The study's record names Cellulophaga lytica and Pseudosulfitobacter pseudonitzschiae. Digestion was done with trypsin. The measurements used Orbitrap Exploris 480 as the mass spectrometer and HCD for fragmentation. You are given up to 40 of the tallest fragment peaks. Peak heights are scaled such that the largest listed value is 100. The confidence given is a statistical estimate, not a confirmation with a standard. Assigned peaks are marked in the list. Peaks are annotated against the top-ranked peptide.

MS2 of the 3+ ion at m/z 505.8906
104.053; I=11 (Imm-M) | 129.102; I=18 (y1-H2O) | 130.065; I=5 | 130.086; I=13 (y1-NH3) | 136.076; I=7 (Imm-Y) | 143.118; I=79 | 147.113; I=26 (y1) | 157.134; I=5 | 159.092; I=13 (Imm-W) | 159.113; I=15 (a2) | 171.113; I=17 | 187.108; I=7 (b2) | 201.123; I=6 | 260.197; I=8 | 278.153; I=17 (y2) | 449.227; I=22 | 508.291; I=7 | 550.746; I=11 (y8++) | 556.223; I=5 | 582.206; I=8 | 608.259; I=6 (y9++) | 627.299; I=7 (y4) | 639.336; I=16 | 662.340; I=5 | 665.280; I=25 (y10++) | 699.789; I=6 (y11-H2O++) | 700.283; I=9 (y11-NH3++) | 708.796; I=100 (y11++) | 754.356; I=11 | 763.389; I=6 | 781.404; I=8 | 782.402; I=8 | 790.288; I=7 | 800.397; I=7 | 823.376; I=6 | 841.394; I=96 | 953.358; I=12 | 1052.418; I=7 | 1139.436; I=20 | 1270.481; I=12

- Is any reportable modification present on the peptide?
  No, nothing to report.

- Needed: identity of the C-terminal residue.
  Lysine [K].

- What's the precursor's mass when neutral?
  (m/z − 1.00728) × 3 = 1514.650 Da.

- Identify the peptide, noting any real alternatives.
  {"VSNDSDRDYWMK": 0.99}

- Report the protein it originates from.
  ATP-dependent Clp protease proteolytic subunit (clpP, F0RD59, Cellulophaga lytica), residues 196 to 207.

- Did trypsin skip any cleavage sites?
  Missed sites: 1, after R7.